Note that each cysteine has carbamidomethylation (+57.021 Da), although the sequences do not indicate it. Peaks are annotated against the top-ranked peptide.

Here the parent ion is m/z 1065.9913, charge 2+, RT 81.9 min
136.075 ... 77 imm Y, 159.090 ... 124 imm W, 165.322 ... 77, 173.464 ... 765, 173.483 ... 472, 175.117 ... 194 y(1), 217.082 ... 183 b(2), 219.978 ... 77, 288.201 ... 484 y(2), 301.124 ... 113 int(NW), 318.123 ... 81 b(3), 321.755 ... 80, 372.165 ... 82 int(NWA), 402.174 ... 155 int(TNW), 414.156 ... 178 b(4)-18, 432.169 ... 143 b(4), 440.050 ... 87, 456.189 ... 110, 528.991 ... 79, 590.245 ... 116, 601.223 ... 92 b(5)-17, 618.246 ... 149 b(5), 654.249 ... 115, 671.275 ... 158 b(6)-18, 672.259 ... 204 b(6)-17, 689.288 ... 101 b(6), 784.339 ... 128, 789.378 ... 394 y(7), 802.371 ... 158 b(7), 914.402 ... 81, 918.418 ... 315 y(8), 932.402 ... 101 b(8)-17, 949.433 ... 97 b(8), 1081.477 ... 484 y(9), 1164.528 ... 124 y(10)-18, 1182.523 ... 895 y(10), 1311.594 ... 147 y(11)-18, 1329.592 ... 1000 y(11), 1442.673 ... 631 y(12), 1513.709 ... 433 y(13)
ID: SETNWALFTYEGNTNDIR [0.99]
Precursor error: +1.2 ppm; Backbone bonds with an ion: 12 of 17; Observed mass: 2129.968 Da

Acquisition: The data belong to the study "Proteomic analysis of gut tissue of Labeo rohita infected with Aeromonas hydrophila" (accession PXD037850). Material from Labeo rohita was analysed. Sample conditions: material: intestine tissue; treatment: vehicle (PBS injection); time: 48 hours post infection. Protein digestion was performed with trypsin. Run on Orbitrap Fusion, fragmented with HCD.